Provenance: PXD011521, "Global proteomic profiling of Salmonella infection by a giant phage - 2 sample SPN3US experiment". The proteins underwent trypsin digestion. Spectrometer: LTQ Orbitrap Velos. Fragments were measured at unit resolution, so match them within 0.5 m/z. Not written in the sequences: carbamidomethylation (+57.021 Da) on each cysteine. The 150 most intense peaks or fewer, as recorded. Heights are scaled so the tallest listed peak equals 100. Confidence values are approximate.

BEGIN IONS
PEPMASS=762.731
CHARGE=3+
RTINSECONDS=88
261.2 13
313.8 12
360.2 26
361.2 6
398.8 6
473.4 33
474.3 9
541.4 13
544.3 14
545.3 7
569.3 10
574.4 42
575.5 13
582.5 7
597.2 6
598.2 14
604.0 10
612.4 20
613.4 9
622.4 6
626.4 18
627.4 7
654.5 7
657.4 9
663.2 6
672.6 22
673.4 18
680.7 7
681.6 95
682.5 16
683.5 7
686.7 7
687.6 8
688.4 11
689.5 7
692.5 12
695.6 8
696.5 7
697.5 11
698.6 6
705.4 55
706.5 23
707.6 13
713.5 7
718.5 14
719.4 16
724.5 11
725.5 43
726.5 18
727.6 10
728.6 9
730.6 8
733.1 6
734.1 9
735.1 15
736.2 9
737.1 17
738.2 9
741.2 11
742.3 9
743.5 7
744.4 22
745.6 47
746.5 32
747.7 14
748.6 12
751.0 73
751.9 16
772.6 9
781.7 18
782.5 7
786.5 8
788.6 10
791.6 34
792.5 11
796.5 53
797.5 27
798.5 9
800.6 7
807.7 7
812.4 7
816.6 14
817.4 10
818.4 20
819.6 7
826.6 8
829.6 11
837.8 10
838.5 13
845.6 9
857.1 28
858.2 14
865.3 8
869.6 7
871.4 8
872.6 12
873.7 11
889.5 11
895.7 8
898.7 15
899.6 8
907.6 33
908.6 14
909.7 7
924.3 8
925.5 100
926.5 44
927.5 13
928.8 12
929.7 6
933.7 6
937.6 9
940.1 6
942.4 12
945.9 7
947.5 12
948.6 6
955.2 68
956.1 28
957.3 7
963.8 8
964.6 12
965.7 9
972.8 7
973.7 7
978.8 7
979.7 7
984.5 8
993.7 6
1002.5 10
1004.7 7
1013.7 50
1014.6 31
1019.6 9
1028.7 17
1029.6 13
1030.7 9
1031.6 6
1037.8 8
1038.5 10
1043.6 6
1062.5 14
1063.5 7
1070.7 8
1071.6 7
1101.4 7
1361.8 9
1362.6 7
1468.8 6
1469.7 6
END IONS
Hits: {"VLAEQALAQ[Deamidated]PTTDELMTLVNK": "98%"}
Mods: deamidation on Q9 | Chemical formula: C99H168N24O35S | Share of listed intensity explained: 50% | Bond coverage: 17 of 20 | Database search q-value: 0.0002 | Measured neutral mass: 2285.171 Da
Marked peaks:
y2 261.2
y3 360.2
y4 473.4
y5 574.4
y6 705.4
y7 818.4
y8 947.5
y9 1062.5
y10++ 582.5
y12 1361.8
y12++ 681.6
y13++ 745.6
y14++ 781.7
y17++ 937.6
y19++ 1037.8
b5 541.4
b6 612.4
b7 725.5
b8 796.5
b9 925.5
b14 1468.8
b14++ 735.1
b15++ 791.6
b16++ 857.1
b17++ 907.6
b19++ 1013.7
b20++ 1070.7
y6-NH3 688.4
y7-H2O 800.6
b12-H2O++ 604.0
b17-H2O++ 898.7
b18-H2O++ 955.2
a7 697.5
y3 isotope 361.2
y4 isotope 474.3
y5 isotope 575.5
b6 isotope 613.4
y6 isotope 706.5
b7 isotope 726.5
b8 isotope 797.5
y7 isotope 819.6
b9 isotope 926.5
y8 isotope 948.6
y9 isotope 1063.5
y12 isotope 1362.6
b14 isotope 1469.7